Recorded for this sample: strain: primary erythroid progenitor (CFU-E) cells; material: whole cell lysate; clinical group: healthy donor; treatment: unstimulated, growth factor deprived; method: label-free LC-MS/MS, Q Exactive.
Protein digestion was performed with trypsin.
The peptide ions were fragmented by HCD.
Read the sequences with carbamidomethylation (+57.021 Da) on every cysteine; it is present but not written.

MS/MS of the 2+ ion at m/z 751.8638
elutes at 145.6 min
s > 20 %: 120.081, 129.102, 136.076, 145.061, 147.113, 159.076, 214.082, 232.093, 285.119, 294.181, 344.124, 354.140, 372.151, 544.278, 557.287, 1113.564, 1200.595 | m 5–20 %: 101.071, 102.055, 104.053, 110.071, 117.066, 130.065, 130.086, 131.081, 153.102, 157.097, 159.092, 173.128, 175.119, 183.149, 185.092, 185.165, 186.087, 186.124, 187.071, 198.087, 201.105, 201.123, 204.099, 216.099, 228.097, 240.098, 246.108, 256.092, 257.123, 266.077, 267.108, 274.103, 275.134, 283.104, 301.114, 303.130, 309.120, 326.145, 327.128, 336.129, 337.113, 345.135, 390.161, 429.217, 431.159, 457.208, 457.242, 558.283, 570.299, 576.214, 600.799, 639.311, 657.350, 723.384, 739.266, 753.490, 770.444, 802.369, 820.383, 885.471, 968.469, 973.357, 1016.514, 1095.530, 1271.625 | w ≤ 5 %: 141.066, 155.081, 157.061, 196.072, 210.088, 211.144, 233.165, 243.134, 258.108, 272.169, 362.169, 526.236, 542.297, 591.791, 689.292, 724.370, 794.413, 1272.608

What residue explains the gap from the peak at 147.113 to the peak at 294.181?
Taking the difference yields 147.068, in agreement with phenylalanine (F), residue mass 147.068.

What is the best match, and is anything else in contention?
1) SGSASPMDLLSYFK [99%]

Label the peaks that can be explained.
- 104.053: M immonium
- 117.066: a2
- 120.081: F immonium
- 129.102: y1-H2O
- 130.086: y1-NH3
- 131.081: SA-CO internal
- 136.076: Y immonium
- 141.066: SA-H2O internal
- 145.061: b2
- 147.113: y1
- 157.097: SP-CO internal
- 159.076: SA internal
- 173.128: LS-CO internal
- 185.092: SP internal
- 198.087: GSA-H2O internal
- 201.123: LS internal
- 204.099: a3
- 214.082: b3-H2O
- 216.099: GSA internal
- 228.097: SAS-H2O internal
- 232.093: b3
- 246.108: SAS internal
- 275.134: a4
- 285.119: b4-H2O
- 294.181: y2
- 303.130: b4
- 362.169: a5
- 372.151: b5-H2O
- 390.161: b5
- 431.159: SPMD internal
- 457.208: PMDL internal
- 457.242: y3
- 544.278: y4
- 557.287: y9++
- 570.299: PMDLL internal
- 591.791: y10-H2O++
- 600.799: y10++
- 770.444: y6
- 885.471: y7
- 1016.514: y8
- 1113.564: y9
- 1200.595: y10
- 1271.625: y11

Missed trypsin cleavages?
No missed cleavages.

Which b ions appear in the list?
b2, b3, b4 and b5.

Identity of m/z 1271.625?
m/z 1271.625 is due to y11, that is, the last 11 residues (ASPMDLLSYFK), charge 1+.

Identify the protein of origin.
Eosinophil peroxidase (EPX, P11678), residues 64 to 77.